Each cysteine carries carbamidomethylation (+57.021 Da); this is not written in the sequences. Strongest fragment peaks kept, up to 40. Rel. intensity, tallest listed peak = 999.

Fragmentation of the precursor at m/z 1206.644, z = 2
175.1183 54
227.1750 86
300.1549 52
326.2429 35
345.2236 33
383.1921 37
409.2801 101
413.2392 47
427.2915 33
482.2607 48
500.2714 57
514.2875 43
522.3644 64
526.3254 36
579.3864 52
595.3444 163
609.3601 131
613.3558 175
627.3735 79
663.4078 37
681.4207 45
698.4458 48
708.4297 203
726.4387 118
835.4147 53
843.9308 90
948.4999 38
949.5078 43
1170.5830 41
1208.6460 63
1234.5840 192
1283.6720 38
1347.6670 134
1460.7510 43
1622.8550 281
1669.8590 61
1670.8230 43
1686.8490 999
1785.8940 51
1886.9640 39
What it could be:
- LLIGETVPEILGNDLTM(+15.99)NQGIR (almost certain)
Modifications: oxidation on M17; Molecular formula: C104H178N28O35S; Intensity explained: 73%; Cleavages seen: 11 of 21; Source protein: Bacterioferritin BfrB (bfrB, P73287); Position in protein: 77-98; Protein's organism: Synechocystis sp.; Neutral mass: 2411.273 Da; Stretches of unproven order: I3-E5, P8-E9, G12-D14, T16-Q19, G20-I21
Peak assignments: y15 = 1686.8490, y15-CH4SO = 1622.8550, b7-H2O = 708.4297, y11 = 1234.5840, y12 = 1347.6670, b6-H2O = 609.3601, b7 = 726.4387, y15++ = 843.9308, b2 = 227.1750, b6 = 627.3735, y1 = 175.1183, y7 = 835.4147, internal-IGE = 300.1549, y16 = 1785.8940, a7 = 698.4458, internal-LIGE = 413.2392, y8 isotope = 949.5078, y13 = 1460.7510, y11-CH4SO = 1170.5830, y17 = 1886.9640, y12-CH4SO = 1283.6720, y8 = 948.4999, b5 = 526.3254, y3 = 345.2236

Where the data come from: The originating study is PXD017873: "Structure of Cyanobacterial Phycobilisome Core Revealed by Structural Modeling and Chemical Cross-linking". Source organism: Synechocystis sp. PCC 6803 substr. GT-S. Phycobilisome core was cross-linked with BS3-H12/D12 (10-, 50- or 100-fold excess), quenched with Tris, desalted and acetone precipitated. It was reduced with TCEP, alkylated with iodoacetamide and digested with Lys-C and trypsin, then analysed by LC-MS/MS on a Q Exactive HF. The sample: treatment: BS3 chemical cross-linking. The enzyme used for digestion was trypsin. Acquisition was done on Q Exactive HF.